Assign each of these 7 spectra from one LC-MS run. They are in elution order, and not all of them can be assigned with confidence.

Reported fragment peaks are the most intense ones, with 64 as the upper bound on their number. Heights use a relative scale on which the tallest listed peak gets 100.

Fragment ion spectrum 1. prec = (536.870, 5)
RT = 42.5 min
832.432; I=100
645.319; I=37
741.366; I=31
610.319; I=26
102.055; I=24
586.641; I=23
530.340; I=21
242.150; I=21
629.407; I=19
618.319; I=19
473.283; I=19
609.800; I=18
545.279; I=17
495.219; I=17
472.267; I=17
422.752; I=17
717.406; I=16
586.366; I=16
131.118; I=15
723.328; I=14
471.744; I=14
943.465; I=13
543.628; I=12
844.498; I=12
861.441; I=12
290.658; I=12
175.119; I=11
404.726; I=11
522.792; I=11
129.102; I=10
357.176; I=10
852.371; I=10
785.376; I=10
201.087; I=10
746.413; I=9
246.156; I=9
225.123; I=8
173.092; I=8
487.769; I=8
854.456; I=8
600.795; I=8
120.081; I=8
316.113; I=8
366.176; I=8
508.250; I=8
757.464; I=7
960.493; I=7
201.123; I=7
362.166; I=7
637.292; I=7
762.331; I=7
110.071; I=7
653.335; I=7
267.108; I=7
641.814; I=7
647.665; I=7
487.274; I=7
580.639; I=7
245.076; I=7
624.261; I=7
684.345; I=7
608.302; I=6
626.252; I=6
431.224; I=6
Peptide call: VQ[Deamidated]HELDEAEERADIAESQVNKLR
Chance of being right: 0.95
Could also be: none in contention
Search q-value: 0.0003
Identified fragments:
832.432; I=100 [unknown]
645.319; I=37 [unknown]
741.366; I=31 [unknown]
610.319; I=26 [y16^3]
102.055; I=24 [immonium E]
586.641; I=23 [y15^3]
530.340; I=21 [y4]
242.150; I=21 [unknown]
629.407; I=19 [y5]
618.319; I=19 [unknown]
473.283; I=19 [unknown]
609.800; I=18 [unknown]
545.279; I=17 [unknown]
495.219; I=17 [b4]
472.267; I=17 [unknown]
422.752; I=17 [y7^2]
717.406; I=16 [unknown]
586.366; I=16 [unknown]
131.118; I=15 [unknown]
723.328; I=14 [b6]
471.744; I=14 [unknown]
943.465; I=13 [unknown]
543.628; I=12 [y14^3]
844.498; I=12 [y7]
861.441; I=12 [unknown]
290.658; I=12 [unknown]
175.119; I=11 [y1]
404.726; I=11 [unknown]
522.792; I=11 [y9^2]
129.102; I=10 [unknown]
357.176; I=10 [unknown]
852.371; I=10 [b7]
785.376; I=10 [unknown]
201.087; I=10 [unknown]
746.413; I=9 [unknown]
246.156; I=9 [unknown]
225.123; I=8 [unknown]
173.092; I=8 [unknown]
487.769; I=8 [unknown]
854.456; I=8 [unknown]
600.795; I=8 [unknown]
120.081; I=8 [unknown]
316.113; I=8 [int DEA]
366.176; I=8 [b3]
508.250; I=8 [unknown]
757.464; I=7 [y6]
960.493; I=7 [unknown]
201.123; I=7 [a2]
362.166; I=7 [b6^2]
637.292; I=7 [unknown]
762.331; I=7 [b13^2]
110.071; I=7 [immonium H]
653.335; I=7 [y17^3]
267.108; I=7 [unknown]
641.814; I=7 [unknown]
647.665; I=7 [unknown]
487.274; I=7 [y8^2]
580.639; I=7 [unknown]
245.076; I=7 [unknown]
624.261; I=7 [unknown]
684.345; I=7 [unknown]
608.302; I=6 [b5]
626.252; I=6 [unknown]
431.224; I=6 [unknown]

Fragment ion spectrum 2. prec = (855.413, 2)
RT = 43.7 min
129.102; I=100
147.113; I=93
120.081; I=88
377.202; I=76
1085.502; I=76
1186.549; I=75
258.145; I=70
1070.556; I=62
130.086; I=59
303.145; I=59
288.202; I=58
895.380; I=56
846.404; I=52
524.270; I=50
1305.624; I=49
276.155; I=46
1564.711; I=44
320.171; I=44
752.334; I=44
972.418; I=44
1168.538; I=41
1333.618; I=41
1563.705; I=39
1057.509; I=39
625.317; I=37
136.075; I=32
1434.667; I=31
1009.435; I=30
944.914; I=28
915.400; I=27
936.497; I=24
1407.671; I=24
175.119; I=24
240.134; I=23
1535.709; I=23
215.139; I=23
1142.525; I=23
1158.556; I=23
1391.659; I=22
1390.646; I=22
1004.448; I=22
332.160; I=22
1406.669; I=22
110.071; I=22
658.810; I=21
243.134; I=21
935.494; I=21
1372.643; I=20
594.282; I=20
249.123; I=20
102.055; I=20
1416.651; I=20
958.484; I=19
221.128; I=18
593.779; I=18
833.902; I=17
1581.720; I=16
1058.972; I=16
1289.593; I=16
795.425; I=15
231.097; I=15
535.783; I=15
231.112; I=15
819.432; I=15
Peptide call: YRW[Oxidation]TEYGLTFTEK
Chance of being right: 0.70
Could also be: something else (0.30)
Identified fragments:
129.102; I=100 [y1-H2O]
147.113; I=93 [y1]
120.081; I=88 [immonium F]
377.202; I=76 [y3]
1085.502; I=76 [b8]
1186.549; I=75 [b9]
258.145; I=70 [y2-H2O]
1070.556; I=62 [unknown]
130.086; I=59 [y1-NH3]
303.145; I=59 [b2-NH3]
288.202; I=58 [unknown]
895.380; I=56 [unknown]
846.404; I=52 [parent-H2O^2]
524.270; I=50 [y4]
1305.624; I=49 [a10]
276.155; I=46 [y2]
1564.711; I=44 [b12 M+1]
320.171; I=44 [b2]
752.334; I=44 [b5]
972.418; I=44 [b7]
1168.538; I=41 [b9-H2O]
1333.618; I=41 [b10]
1563.705; I=39 [b12]
1057.509; I=39 [a8]
625.317; I=37 [y5]
136.075; I=32 [immonium Y]
1434.667; I=31 [b11]
1009.435; I=30 [unknown]
944.914; I=28 [unknown]
915.400; I=27 [b6]
936.497; I=24 [unknown]
1407.671; I=24 [a11 M+1]
175.119; I=24 [unknown]
240.134; I=23 [unknown]
1535.709; I=23 [a12]
215.139; I=23 [int LT]
1142.525; I=23 [unknown]
1158.556; I=23 [a9]
1391.659; I=22 [y11 M+1]
1390.646; I=22 [y11]
1004.448; I=22 [unknown]
332.160; I=22 [unknown]
1406.669; I=22 [a11]
110.071; I=22 [unknown]
658.810; I=21 [unknown]
243.134; I=21 [unknown]
935.494; I=21 [unknown]
1372.643; I=20 [y11-H2O]
594.282; I=20 [b9^2 M+1]
249.123; I=20 [int TF]
102.055; I=20 [immonium E]
1416.651; I=20 [b11-H2O]
958.484; I=19 [y8]
221.128; I=18 [int TF-CO]
593.779; I=18 [b9^2]
833.902; I=17 [unknown]
1581.720; I=16 [unknown]
1058.972; I=16 [unknown]
1289.593; I=16 [unknown]
795.425; I=15 [y7]
231.097; I=15 [int TE]
535.783; I=15 [unknown]
231.112; I=15 [int TF-H2O]
819.432; I=15 [unknown]

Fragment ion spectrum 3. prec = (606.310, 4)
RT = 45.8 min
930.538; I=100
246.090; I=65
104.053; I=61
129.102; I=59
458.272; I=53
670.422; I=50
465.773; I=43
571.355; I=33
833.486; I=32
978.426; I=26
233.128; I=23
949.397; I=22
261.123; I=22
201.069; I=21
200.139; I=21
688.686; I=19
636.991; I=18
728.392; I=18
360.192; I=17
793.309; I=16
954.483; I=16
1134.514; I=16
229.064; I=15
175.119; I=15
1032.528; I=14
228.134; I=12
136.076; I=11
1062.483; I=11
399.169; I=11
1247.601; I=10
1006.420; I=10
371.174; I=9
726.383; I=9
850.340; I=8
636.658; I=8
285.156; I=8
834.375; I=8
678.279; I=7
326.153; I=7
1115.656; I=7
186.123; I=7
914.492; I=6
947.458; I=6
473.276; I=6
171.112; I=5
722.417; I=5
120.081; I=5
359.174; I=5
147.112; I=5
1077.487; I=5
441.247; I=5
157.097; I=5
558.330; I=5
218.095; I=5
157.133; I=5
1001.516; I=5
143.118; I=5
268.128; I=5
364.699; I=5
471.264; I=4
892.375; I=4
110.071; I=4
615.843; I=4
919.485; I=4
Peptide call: MNLGVGAYRDDN[Deamidated]GKPYVLPSVR
Chance of being right: 0.98
Could also be: none in contention
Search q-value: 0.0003
From protein: Aspartate aminotransferase, mitochondrial (GOT2, P00505)
Identified fragments:
930.538; I=100 [y8]
246.090; I=65 [b2]
104.053; I=61 [immonium M]
129.102; I=59 [int GV-CO]
458.272; I=53 [y4]
670.422; I=50 [y6]
465.773; I=43 [y8^2]
571.355; I=33 [y5]
833.486; I=32 [y7]
978.426; I=26 [unknown]
233.128; I=23 [int PY-CO]
949.397; I=22 [unknown]
261.123; I=22 [int PY]
201.069; I=21 [unknown]
200.139; I=21 [int NL-CO]
688.686; I=19 [y19^3]
636.991; I=18 [y17^3 M+1]
728.392; I=18 [unknown]
360.192; I=17 [int PYV]
793.309; I=16 [unknown]
954.483; I=16 [y17^2]
1134.514; I=16 [unknown]
229.064; I=15 [b2-NH3]
175.119; I=15 [y1]
1032.528; I=14 [y19^2]
228.134; I=12 [int NL]
136.076; I=11 [immonium Y]
1062.483; I=11 [unknown]
399.169; I=11 [b4-NH3]
1247.601; I=10 [unknown]
1006.420; I=10 [unknown]
371.174; I=9 [unknown]
726.383; I=9 [y20^3]
850.340; I=8 [unknown]
636.658; I=8 [y17^3]
285.156; I=8 [int NLG]
834.375; I=8 [unknown]
678.279; I=7 [unknown]
326.153; I=7 [unknown]
1115.656; I=7 [y10]
186.123; I=7 [int GK]
914.492; I=6 [unknown]
947.458; I=6 [unknown]
473.276; I=6 [int PYVL]
171.112; I=5 [int LG]
722.417; I=5 [unknown]
120.081; I=5 [unknown]
359.174; I=5 [b3]
147.112; I=5 [unknown]
1077.487; I=5 [unknown]
441.247; I=5 [y4-NH3]
157.097; I=5 [int GV]
558.330; I=5 [y10^2]
218.095; I=5 [a2]
157.133; I=5 [unknown]
1001.516; I=5 [unknown]
143.118; I=5 [int LG-CO]
268.128; I=5 [unknown]
364.699; I=5 [unknown]
471.264; I=4 [unknown]
892.375; I=4 [unknown]
110.071; I=4 [unknown]
615.843; I=4 [y11^2]
919.485; I=4 [unknown]

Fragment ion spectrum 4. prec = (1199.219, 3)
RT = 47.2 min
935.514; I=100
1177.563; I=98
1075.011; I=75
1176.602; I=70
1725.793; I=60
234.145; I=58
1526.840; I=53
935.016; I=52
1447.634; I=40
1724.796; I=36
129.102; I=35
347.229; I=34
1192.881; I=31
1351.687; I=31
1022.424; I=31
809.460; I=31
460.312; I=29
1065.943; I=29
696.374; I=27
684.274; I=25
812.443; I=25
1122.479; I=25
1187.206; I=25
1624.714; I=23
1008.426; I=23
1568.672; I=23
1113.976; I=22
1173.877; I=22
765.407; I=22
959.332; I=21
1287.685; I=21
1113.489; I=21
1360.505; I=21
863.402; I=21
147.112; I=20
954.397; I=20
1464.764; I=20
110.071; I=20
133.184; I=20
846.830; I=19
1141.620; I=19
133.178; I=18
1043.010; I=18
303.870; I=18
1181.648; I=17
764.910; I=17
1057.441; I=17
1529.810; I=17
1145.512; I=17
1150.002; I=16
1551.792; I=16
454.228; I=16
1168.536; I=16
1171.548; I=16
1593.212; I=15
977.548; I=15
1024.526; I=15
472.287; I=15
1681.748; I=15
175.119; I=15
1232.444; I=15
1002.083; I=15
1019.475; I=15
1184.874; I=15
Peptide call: KEC[Carbamidomethyl]EHC[Carbamidomethyl]DC[Carbamidomethyl]LQGFQLTHSLGGGTGSGM[Oxidation]GTLLISK via the M+1 peak
Chance of being right: 0.90
Could also be: none in contention
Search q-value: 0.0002
From protein: Tubulin beta-6 chain (TUBB6, Q9BUF5)
Identified fragments:
935.514; I=100 [y9]
1177.563; I=98 [unknown]
1075.011; I=75 [unknown]
1176.602; I=70 [unknown]
1725.793; I=60 [unknown]
234.145; I=58 [y2]
1526.840; I=53 [unknown]
935.016; I=52 [unknown]
1447.634; I=40 [unknown]
1724.796; I=36 [unknown]
129.102; I=35 [y1-H2O]
347.229; I=34 [y3]
1192.881; I=31 [parent-H2O^3]
1351.687; I=31 [y15]
1022.424; I=31 [b16^2]
809.460; I=31 [unknown]
460.312; I=29 [y4]
1065.943; I=29 [b17^2]
696.374; I=27 [unknown]
684.274; I=25 [b5]
812.443; I=25 [unknown]
1122.479; I=25 [b18^2]
1187.206; I=25 [unknown]
1624.714; I=23 [b30^2]
1008.426; I=23 [unknown]
1568.672; I=23 [unknown]
1113.976; I=22 [b18-NH3^2]
1173.877; I=22 [unknown]
765.407; I=22 [unknown]
959.332; I=21 [b7]
1287.685; I=21 [y15-CH4SO]
1113.489; I=21 [b18-H2O^2]
1360.505; I=21 [b10]
863.402; I=21 [unknown]
147.112; I=20 [y1]
954.397; I=20 [unknown]
1464.764; I=20 [y16]
110.071; I=20 [immonium H]
133.184; I=20 [unknown]
846.830; I=19 [b13^2]
1141.620; I=19 [unknown]
133.178; I=18 [unknown]
1043.010; I=18 [unknown]
303.870; I=18 [unknown]
1181.648; I=17 [unknown]
764.910; I=17 [unknown]
1057.441; I=17 [b17-NH3^2]
1529.810; I=17 [unknown]
1145.512; I=17 [unknown]
1150.002; I=16 [unknown]
1551.792; I=16 [y17]
454.228; I=16 [unknown]
1168.536; I=16 [unknown]
1171.548; I=16 [unknown]
1593.212; I=15 [unknown]
977.548; I=15 [unknown]
1024.526; I=15 [unknown]
472.287; I=15 [unknown]
1681.748; I=15 [unknown]
175.119; I=15 [unknown]
1232.444; I=15 [b9]
1002.083; I=15 [unknown]
1019.475; I=15 [unknown]
1184.874; I=15 [unknown]

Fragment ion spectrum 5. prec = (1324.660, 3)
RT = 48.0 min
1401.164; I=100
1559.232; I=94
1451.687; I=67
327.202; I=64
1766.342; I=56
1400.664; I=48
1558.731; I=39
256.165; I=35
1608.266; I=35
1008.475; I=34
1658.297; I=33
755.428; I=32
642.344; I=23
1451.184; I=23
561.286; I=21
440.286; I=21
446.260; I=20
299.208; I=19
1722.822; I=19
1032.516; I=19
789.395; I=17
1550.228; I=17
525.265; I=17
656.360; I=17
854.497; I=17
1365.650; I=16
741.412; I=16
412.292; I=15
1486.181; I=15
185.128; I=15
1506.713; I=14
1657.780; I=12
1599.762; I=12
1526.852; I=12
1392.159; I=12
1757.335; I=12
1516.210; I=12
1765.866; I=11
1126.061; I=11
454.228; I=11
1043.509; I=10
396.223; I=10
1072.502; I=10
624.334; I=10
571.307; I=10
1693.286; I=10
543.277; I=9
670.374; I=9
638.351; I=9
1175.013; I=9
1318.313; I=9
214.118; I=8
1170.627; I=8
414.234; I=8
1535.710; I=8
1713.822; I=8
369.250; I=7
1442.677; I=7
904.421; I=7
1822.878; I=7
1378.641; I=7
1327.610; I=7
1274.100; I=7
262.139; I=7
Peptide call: LAAAISEVVSQTPASTTQAGAPPRDTSQSDKDLDDALDK via the M+2 peak
Chance of being right: 0.85
Could also be: something else (0.15)
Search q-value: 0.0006
From protein: Calpastatin (CAST, P20810)
Identified fragments:
1401.164; I=100 [y27^2 M+1]
1559.232; I=94 [y30^2 M+1]
1451.687; I=67 [y28^2 M+1]
327.202; I=64 [b4]
1766.342; I=56 [unknown]
1400.664; I=48 [y27^2]
1558.731; I=39 [y30^2]
256.165; I=35 [b3]
1608.266; I=35 [y31^2]
1008.475; I=34 [y18^2]
1658.297; I=33 [unknown]
755.428; I=32 [b8]
642.344; I=23 [unknown]
1451.184; I=23 [y28^2]
561.286; I=21 [y5]
440.286; I=21 [b5]
446.260; I=20 [y4]
299.208; I=19 [a4]
1722.822; I=19 [unknown]
1032.516; I=19 [y9]
789.395; I=17 [y7]
1550.228; I=17 [y30-NH3^2]
525.265; I=17 [unknown]
656.360; I=17 [b7]
854.497; I=17 [b9]
1365.650; I=16 [unknown]
741.412; I=16 [unknown]
412.292; I=15 [a5]
1486.181; I=15 [unknown]
185.128; I=15 [b2]
1506.713; I=14 [y29-NH3^2]
1657.780; I=12 [unknown]
1599.762; I=12 [y31-NH3^2]
1526.852; I=12 [unknown]
1392.159; I=12 [y27-NH3^2]
1757.335; I=12 [y34-NH3^2]
1516.210; I=12 [unknown]
1765.866; I=11 [unknown]
1126.061; I=11 [unknown]
454.228; I=11 [unknown]
1043.509; I=10 [unknown]
396.223; I=10 [unknown]
1072.502; I=10 [y20^2]
624.334; I=10 [unknown]
571.307; I=10 [unknown]
1693.286; I=10 [unknown]
543.277; I=9 [y5-H2O]
670.374; I=9 [unknown]
638.351; I=9 [b7-H2O]
1175.013; I=9 [unknown]
1318.313; I=9 [parent-NH3^3]
214.118; I=8 [int AAA]
1170.627; I=8 [b12]
414.234; I=8 [int VVSQ]
1535.710; I=8 [unknown]
1713.822; I=8 [y33-NH3^2]
369.250; I=7 [unknown]
1442.677; I=7 [y28-NH3^2]
904.421; I=7 [y8]
1822.878; I=7 [unknown]
1378.641; I=7 [unknown]
1327.610; I=7 [unknown]
1274.100; I=7 [unknown]
262.139; I=7 [y2]

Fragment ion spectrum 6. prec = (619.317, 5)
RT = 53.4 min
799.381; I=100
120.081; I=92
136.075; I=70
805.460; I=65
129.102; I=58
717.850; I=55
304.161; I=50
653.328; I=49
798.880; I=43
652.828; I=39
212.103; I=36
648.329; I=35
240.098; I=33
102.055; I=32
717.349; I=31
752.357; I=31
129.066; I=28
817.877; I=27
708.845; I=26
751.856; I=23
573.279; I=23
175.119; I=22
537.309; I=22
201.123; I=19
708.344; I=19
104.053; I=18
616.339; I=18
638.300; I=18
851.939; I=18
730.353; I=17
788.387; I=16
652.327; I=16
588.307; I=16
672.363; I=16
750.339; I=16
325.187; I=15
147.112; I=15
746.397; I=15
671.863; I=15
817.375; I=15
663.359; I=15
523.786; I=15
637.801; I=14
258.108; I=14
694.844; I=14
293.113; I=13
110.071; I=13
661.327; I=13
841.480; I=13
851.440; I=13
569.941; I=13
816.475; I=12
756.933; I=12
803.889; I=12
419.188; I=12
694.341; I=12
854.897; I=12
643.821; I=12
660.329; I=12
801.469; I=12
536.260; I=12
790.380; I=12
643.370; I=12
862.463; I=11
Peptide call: YGKDATNVGDEGGFAPNILENKEGLELLK via the M+1 peak
Chance of being right: 0.60
Could also be: something else (0.40)
Identified fragments:
799.381; I=100 [unknown]
120.081; I=92 [immonium F]
136.075; I=70 [immonium Y]
805.460; I=65 [y14^2]
129.102; I=58 [y1-H2O]
717.850; I=55 [unknown]
304.161; I=50 [unknown]
653.328; I=49 [unknown]
798.880; I=43 [unknown]
652.828; I=39 [unknown]
212.103; I=36 [unknown]
648.329; I=35 [unknown]
240.098; I=33 [unknown]
102.055; I=32 [immonium E]
717.349; I=31 [unknown]
752.357; I=31 [unknown]
129.066; I=28 [unknown]
817.877; I=27 [unknown]
708.845; I=26 [unknown]
751.856; I=23 [unknown]
573.279; I=23 [unknown]
175.119; I=22 [unknown]
537.309; I=22 [y14^3]
201.123; I=19 [unknown]
708.344; I=19 [unknown]
104.053; I=18 [unknown]
616.339; I=18 [unknown]
638.300; I=18 [unknown]
851.939; I=18 [unknown]
730.353; I=17 [unknown]
788.387; I=16 [unknown]
652.327; I=16 [unknown]
588.307; I=16 [unknown]
672.363; I=16 [unknown]
750.339; I=16 [b7]
325.187; I=15 [int PNI]
147.112; I=15 [y1]
746.397; I=15 [unknown]
671.863; I=15 [unknown]
817.375; I=15 [unknown]
663.359; I=15 [unknown]
523.786; I=15 [unknown]
637.801; I=14 [unknown]
258.108; I=14 [unknown]
694.844; I=14 [unknown]
293.113; I=13 [unknown]
110.071; I=13 [unknown]
661.327; I=13 [unknown]
841.480; I=13 [unknown]
851.440; I=13 [unknown]
569.941; I=13 [unknown]
816.475; I=12 [unknown]
756.933; I=12 [y13^2]
803.889; I=12 [unknown]
419.188; I=12 [unknown]
694.341; I=12 [unknown]
854.897; I=12 [unknown]
643.821; I=12 [unknown]
660.329; I=12 [unknown]
801.469; I=12 [y7]
536.260; I=12 [unknown]
790.380; I=12 [unknown]
643.370; I=12 [y11^2]
862.463; I=11 [unknown]

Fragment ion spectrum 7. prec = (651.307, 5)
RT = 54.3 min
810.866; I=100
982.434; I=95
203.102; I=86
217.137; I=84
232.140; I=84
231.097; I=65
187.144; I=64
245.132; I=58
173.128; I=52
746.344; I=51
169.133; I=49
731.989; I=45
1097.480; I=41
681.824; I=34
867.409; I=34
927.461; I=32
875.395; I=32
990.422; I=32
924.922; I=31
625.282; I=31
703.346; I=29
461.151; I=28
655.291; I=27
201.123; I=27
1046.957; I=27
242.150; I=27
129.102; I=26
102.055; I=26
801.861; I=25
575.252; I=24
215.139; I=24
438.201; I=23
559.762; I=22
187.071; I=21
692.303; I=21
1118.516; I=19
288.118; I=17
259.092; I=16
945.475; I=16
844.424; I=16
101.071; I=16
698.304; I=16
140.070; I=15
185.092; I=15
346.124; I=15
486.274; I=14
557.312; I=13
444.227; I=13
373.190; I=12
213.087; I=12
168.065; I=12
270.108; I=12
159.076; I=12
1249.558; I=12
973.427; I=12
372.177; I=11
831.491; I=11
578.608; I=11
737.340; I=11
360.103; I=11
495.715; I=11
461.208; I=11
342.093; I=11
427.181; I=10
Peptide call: IMLQATGETITEDDIEELMKDGDKNNDGR via the M+1 peak
Chance of being right: 0.99
Could also be: none in contention
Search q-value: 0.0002
From protein: Troponin C, slow skeletal and cardiac muscles (TNNC1, P63316)
Identified fragments:
810.866; I=100 [y14^2]
982.434; I=95 [y17^2]
203.102; I=86 [int ET-CO]
217.137; I=84 [a2]
232.140; I=84 [y2]
231.097; I=65 [int ET]
187.144; I=64 [int TI-CO]
245.132; I=58 [b2]
173.128; I=52 [unknown]
746.344; I=51 [y13^2]
169.133; I=49 [unknown]
731.989; I=45 [y19^3]
1097.480; I=41 [y19^2]
681.824; I=34 [y12^2]
867.409; I=34 [y15^2]
927.461; I=32 [b9-H2O]
875.395; I=32 [y8]
990.422; I=32 [y9]
924.922; I=31 [y16^2]
625.282; I=31 [y11^2]
703.346; I=29 [y6]
461.151; I=28 [int TEDD]
655.291; I=27 [y17^3]
201.123; I=27 [unknown]
1046.957; I=27 [y18^2]
242.150; I=27 [int LQ]
129.102; I=26 [unknown]
102.055; I=26 [immonium E]
801.861; I=25 [y14-H2O^2]
575.252; I=24 [y5]
215.139; I=24 [int TI]
438.201; I=23 [y8^2]
559.762; I=22 [y10^2]
187.071; I=21 [int GE]
692.303; I=21 [unknown]
1118.516; I=19 [y10]
288.118; I=17 [int TGE]
259.092; I=16 [int EE]
945.475; I=16 [b9]
844.424; I=16 [b8]
101.071; I=16 [immonium Q]
698.304; I=16 [y18^3]
140.070; I=15 [unknown]
185.092; I=15 [unknown]
346.124; I=15 [int TED]
486.274; I=14 [b4]
557.312; I=13 [b5]
444.227; I=13 [int MLQA]
373.190; I=12 [int MLQ]
213.087; I=12 [int ET-H2O]
168.065; I=12 [unknown]
270.108; I=12 [int TGE-H2O]
159.076; I=12 [int TG]
1249.558; I=12 [y11]
973.427; I=12 [y17-H2O^2]
372.177; I=11 [int IEE]
831.491; I=11 [unknown]
578.608; I=11 [y15^3]
737.340; I=11 [y13-H2O^2]
360.103; I=11 [int EDD]
495.715; I=11 [y9^2]
461.208; I=11 [y4]
342.093; I=11 [int EDD-H2O]
427.181; I=10 [unknown]

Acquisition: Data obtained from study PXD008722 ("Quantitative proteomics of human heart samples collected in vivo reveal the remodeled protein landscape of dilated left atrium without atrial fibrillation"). Sample source (organism): Homo sapiens. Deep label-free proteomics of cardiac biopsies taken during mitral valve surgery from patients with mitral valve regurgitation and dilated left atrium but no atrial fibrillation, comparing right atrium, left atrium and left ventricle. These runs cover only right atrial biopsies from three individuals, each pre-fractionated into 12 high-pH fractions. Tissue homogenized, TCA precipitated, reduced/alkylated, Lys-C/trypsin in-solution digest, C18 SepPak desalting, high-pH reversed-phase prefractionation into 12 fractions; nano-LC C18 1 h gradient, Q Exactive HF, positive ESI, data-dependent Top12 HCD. Experimental condition: material: right atrium biopsy; clinical group: mitral valve regurgitation; fraction: 4. Cleaved with trypsin. MS/MS fragmentation: HCD.